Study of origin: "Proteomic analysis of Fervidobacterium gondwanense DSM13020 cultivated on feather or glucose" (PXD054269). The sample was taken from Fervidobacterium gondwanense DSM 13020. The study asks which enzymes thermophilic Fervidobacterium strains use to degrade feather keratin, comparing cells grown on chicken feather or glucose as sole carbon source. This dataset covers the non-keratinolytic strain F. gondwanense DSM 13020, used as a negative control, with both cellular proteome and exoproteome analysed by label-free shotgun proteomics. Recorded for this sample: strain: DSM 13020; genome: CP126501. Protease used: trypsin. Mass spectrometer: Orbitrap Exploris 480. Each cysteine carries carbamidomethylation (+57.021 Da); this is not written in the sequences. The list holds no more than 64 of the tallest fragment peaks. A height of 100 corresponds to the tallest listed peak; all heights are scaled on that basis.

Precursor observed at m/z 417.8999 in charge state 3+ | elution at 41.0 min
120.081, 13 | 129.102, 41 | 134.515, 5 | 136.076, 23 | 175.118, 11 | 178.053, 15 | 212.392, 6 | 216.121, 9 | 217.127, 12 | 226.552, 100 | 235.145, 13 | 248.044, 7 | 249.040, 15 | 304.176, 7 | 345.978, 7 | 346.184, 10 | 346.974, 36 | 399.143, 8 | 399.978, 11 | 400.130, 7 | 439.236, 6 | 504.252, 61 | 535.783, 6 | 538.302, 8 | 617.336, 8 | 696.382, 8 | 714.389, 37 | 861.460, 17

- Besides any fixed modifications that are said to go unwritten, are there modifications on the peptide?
  No.

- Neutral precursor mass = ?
  It comes to 1250.678 Da, via (m/z − 1.00728) × 3.

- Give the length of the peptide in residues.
  11 residues long.

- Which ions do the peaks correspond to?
  y(5) 504.252
y(7) 714.389
immonium Y 136.076
y(8) 861.460
immonium F 120.081
a(2) 235.145
y(1) 175.118
y(3) 346.184
y(6) 617.336
b(4) 538.302
y(7)-H2O 696.382
int. YKF 439.236

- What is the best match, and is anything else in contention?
  VYKFPLSANGR - 0.99

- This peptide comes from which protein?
  Dihydrolipoyl dehydrogenase (SAMN02745226_00023, A0A1M7RQX1), residues 365 to 375.

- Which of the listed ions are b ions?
  b4.

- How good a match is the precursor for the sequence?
  Compared with the calculated m/z (417.8997), the error amounts to +0.6 ppm.

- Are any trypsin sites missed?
  1: after K3.